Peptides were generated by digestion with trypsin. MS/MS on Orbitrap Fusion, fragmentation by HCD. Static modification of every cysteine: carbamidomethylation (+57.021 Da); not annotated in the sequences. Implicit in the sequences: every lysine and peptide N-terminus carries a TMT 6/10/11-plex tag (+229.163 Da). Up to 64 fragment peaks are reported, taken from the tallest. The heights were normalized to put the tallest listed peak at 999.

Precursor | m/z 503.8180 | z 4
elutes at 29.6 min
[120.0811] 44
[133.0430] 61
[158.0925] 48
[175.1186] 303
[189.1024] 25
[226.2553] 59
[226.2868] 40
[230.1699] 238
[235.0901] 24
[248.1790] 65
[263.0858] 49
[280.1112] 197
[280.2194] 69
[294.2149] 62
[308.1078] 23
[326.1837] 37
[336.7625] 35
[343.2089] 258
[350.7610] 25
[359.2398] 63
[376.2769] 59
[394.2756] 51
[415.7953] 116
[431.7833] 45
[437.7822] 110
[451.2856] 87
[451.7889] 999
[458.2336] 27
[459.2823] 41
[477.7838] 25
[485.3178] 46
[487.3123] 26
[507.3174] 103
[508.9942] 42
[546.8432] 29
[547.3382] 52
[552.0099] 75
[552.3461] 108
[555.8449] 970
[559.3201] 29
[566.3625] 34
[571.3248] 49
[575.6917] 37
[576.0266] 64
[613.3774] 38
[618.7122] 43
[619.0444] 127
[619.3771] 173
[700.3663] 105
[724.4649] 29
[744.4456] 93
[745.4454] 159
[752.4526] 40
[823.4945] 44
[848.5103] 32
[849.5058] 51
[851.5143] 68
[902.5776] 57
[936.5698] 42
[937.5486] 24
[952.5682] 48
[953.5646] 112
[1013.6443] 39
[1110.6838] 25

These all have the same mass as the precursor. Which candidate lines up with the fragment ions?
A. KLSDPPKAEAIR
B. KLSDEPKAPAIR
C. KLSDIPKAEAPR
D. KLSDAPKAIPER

The answer is A. Matching b and y ions: 17 for A, 12 for B, 10 for C and 10 for D.

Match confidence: 99%
Assigned peaks: 451.7889 b4++, 555.8449 y8++, 175.1186 y1, 230.1699 cleaved tag, 552.3461 b9+++ isotope, 507.3174 y7++, 552.0099 b9+++, 576.0266 b10+++ isotope, 359.2398 y3, 294.2149 b1++, 902.5776 b4, 547.3382 y8-NH3++, 394.2756 b3++, 158.0925 y1-NH3, 485.3178 b7+++, 508.9942 b8+++, 752.4526 internal-PPKAE, 1013.6443 y7, 613.3774 b11+++, 575.6917 b10+++, 546.8432 y8-H2O++, 559.3201 y5, 1110.6838 y8, 350.7610 b2++